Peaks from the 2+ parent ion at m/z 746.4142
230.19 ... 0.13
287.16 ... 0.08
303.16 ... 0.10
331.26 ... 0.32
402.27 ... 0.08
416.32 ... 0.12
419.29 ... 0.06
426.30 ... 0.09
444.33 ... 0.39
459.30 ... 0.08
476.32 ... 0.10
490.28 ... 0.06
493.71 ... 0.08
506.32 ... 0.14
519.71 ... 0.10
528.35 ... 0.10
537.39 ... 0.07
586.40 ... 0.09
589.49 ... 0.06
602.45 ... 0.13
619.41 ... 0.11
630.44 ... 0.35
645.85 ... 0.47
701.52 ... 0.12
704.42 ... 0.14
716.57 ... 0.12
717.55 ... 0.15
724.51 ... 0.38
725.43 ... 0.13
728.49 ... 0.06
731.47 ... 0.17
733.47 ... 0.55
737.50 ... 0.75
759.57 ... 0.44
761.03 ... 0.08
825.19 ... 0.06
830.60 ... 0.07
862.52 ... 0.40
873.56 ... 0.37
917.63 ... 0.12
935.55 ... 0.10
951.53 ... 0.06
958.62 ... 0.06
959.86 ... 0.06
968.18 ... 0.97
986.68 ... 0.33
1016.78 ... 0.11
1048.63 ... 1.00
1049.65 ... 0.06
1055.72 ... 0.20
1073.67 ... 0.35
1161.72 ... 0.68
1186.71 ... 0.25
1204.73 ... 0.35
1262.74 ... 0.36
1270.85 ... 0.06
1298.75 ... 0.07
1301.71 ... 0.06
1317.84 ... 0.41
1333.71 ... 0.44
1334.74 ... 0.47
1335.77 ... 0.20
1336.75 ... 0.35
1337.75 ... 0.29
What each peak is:
mz,ion
1048.63,y8
737.50,precursor-H2O++
1161.72,y9
733.47,y6
759.57,b4
1317.84,b9
862.52,y7
444.33,b2
873.56,b5
630.44,b3
1204.73,b8
1073.67,b7
986.68,b6
331.26,b1
1186.71,b8-H2O
1055.72,b7-H2O
731.47,a4
506.32,y4
602.45,a3
416.32,a2
619.41,y5
426.30,b2-H2O
402.27,y3-NH3
958.62,a6
1049.65,y8 iso1
419.29,y3
Peptide call: (tmt)-TLWENLSMIR (prob. 99%)
Molecular formula: C64[13C]4H111N16[15N]O18S
Theoretical neutral mass: 1490.8118 Da
Cleavages seen: 9 of 9
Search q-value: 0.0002
Source protein: DNA-binding protein SATB1 (SATB1, Q01826)
Position in protein: 544-553
Taxon: Homo sapiens
Measured neutral mass: 1490.814 Da
Order not shown by the fragments: none

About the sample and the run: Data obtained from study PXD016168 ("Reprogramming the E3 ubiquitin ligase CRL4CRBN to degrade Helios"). The sample derives from Homo sapiens. Recorded for this sample: run type: fraction series; strain: Jurkat; material: cells; health: T-cell acute lymphoblastic leukemia cell line; time: 4 hours; tmt channels: vehicle (DMSO) x3, ALV1 1 µM, ALV2 1 µM; fraction: 15. Proteins were subjected to digestion with trypsin. Note that the data were acquired on Orbitrap Fusion Lumos with CID fragmentation. Fragments were measured at unit resolution, so match them within 0.5 m/z.